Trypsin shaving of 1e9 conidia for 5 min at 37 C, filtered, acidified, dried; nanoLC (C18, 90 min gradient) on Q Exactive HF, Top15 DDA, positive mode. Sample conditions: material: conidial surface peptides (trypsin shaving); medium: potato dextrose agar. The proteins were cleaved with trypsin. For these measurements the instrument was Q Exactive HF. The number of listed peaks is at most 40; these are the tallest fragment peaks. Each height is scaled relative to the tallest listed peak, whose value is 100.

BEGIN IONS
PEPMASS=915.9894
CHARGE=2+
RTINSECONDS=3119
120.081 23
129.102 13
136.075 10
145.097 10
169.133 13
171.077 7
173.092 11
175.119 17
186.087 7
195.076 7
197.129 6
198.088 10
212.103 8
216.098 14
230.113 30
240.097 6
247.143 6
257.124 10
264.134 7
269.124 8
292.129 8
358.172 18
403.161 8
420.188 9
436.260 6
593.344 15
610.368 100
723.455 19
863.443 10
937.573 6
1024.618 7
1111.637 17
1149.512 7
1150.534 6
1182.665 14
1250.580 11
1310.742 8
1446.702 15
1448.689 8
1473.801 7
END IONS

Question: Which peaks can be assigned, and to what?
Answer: y1 175.119; y5 610.368; y6 723.455; y8 937.573; y9 1024.618; y10 1111.637; y11 1182.665; y12 1310.742; y13 1473.801; b2 230.113; b3 358.172; y5-NH3 593.344; b2-H2O 212.103; internal QQ 257.124; internal QY-CO 264.134; internal QY 292.129; internal QQY 420.188; immonium Y 136.075

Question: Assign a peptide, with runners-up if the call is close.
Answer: TQQYQASSTILPPLQR, probability 0.99

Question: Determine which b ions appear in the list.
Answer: b2 and b3.

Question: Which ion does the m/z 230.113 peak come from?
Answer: m/z 230.113 is identified as b2, representing the first 2 residues (TQ), charge 1+.

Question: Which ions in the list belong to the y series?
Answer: y1, y5, y6, y8, y9, y10, y11, y12 and y13.

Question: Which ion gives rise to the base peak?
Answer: The peak at m/z 610.368 comes from y5, that is, the last 5 residues (PPLQR), charge 1+.